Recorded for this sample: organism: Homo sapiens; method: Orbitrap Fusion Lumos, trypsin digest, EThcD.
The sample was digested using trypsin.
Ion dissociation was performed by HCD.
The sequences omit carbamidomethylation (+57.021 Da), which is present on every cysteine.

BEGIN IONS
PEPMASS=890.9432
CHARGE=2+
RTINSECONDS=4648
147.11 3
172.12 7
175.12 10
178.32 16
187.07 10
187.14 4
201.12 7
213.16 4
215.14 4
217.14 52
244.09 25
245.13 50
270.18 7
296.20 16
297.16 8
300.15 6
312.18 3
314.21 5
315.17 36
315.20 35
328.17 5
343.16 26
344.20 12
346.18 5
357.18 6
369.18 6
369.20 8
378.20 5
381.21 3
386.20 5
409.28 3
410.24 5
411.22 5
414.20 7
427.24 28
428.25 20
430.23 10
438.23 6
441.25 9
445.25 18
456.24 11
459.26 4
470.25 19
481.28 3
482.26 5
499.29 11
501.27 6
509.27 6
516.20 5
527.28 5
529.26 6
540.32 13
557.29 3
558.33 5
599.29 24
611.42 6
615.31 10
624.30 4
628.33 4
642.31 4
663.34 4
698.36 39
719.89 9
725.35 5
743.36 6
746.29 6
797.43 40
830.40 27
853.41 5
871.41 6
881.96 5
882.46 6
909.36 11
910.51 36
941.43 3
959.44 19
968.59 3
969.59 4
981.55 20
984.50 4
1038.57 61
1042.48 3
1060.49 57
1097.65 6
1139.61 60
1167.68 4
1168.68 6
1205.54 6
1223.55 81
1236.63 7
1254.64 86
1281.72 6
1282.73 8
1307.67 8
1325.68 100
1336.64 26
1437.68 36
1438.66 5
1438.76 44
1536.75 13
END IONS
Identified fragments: 147.11 = y1 +K, 315.20 = y3 +PA, 430.23 = y4 +D, 501.27 = y5 +A, 615.31 = y6 +N, 743.36 = y7 +Q, 830.40 = y8 +S, 959.44 = y9 +E, 1060.49 = y10 +T, 1223.55 = y11 +Y, 1336.64 = y12 +L, 1437.68 = y13 +T, 1536.75 = y14 +V, 245.13 = b2 +MI, 344.20 = b3 +V, 445.25 = b4 +T, 558.33 = b5 +L, 201.12 = y2-NH3, 941.43 = y9-H2O, 1042.48 = y10-H2O, 1205.54 = y11-H2O, 427.24 = b4-H2O, 540.32 = b5-H2O, 217.14 = a2, 296.20 = internal-IVT-H2O, 314.21 = internal-IVT, 378.20 = internal-TLY
Proposed peptides:
1) MIVTLYTESQNADPAK (0.99)
Formula: C77H125N19O27S
Monoisotopic mass: 1779.8713 Da
Mass error: +0.3 ppm
Cleavages seen: 13 of 15
Neutral mass: 1779.872 Da
Residues whose order the peaks leave open: M1-I2, P14-A15
Looks chimeric with: GEGVLADTGALVVETGHR (2+), giving 175.12 = y1, 187.07 = b2, 244.09 = b3, 312.18 = y2, 343.16 = b4, 369.20 = y3, 456.24 = b5, 470.25 = y4, 527.28 = b6, 599.29 = y5, 642.31 = b7, 698.36 = y6, 797.43 = y7, 871.41 = b10, 910.51 = y8, 981.55 = y9, 984.50 = b11, 1038.57 = y10, 1139.61 = y11, 1254.64 = y12, 1325.68 = y13, 1438.76 = y14